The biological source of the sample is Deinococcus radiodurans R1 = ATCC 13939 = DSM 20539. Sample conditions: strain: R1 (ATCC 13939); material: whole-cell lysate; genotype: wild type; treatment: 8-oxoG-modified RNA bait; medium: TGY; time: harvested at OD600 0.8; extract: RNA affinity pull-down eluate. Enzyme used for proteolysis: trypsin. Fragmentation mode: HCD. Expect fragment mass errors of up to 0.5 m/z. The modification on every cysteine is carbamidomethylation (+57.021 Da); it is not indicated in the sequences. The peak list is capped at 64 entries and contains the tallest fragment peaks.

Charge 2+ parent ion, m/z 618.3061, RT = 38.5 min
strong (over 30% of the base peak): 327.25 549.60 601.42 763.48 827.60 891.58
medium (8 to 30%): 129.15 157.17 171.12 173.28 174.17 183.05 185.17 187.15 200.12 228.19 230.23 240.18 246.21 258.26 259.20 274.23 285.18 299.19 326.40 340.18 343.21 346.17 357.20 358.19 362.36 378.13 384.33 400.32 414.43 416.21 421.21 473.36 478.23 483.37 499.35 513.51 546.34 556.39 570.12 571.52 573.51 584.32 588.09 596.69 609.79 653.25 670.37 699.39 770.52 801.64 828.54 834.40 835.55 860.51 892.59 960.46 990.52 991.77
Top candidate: SGTVGADVAGM[+15.9949]VR
Reliability: confident, 99%
Monoisotopic mass: 1234.5976 Da
Precursor error: +0.0 ppm
Backbone bonds with an ion: 9 of 12
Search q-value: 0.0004
Source protein: Large ribosomal subunit protein uL1 (rplA, Q9RSS8)
Protein's organism: Deinococcus radiodurans
Neutral mass: 1234.598 Da
Peak identities:
- y9, 891.58
- b4-H2O, 327.25
- y7, 763.48
- y5, 549.60
- b3-H2O, 228.19
- y4, 478.23
- b3, 246.21
- y8, 834.40
- b6, 473.36
- y3, 421.21
- b5-H2O, 384.33
- y9 isotope, 892.59
- y1-H2O, 157.17
- y11++, 546.34
- y10, 990.52
- y2, 274.23
- y8 isotope, 835.55